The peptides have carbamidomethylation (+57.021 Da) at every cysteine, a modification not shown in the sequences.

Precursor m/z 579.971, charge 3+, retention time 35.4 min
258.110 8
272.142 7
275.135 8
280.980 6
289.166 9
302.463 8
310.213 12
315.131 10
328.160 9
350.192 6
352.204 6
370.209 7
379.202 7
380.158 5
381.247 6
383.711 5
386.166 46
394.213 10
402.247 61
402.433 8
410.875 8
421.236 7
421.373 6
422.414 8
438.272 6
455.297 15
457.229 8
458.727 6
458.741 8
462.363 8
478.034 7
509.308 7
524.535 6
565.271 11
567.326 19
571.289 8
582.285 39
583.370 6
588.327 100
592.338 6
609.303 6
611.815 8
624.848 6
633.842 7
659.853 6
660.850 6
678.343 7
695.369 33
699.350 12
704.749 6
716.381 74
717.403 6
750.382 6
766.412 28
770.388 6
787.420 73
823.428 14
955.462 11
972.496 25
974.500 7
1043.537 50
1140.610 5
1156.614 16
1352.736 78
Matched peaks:
b3 258.11
y2 289.17
internal PVL 310.21
internal DAQ 315.13
internal QAQ 328.16
internal LAGQ 370.21
internal PVLA 381.25
b4 386.17
y6(2+) 394.21
y3 402.25
internal QPVL 438.27
y4-NH3 571.29
b6 582.29
y4 588.33
b7-NH3 678.34
b7 695.37
y5-NH3 699.35
y5 716.38
b8 766.41
y6-NH3 770.39
y6 787.42
b9 823.43
y8-NH3 955.46
y8 972.50
y9 1043.54
y10 1156.61
y12 1352.74
Suggested sequence: ADAQPVLAGQAQWLNR - very high
Modifications: none
Explained intensity: 74%
Backbone bonds with an ion: 11 of 15
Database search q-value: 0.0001
Source protein: Peptidoglycan-associated lipoprotein (pal, A0A0H3CC28)

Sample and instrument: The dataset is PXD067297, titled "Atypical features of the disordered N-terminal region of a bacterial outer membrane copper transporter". Organism: Caulobacter vibrioides NA1000. Sample conditions: strain: NA1000; medium: PYE. Proteins were proteolysed with trypsin. MS instrument: timsTOF Pro.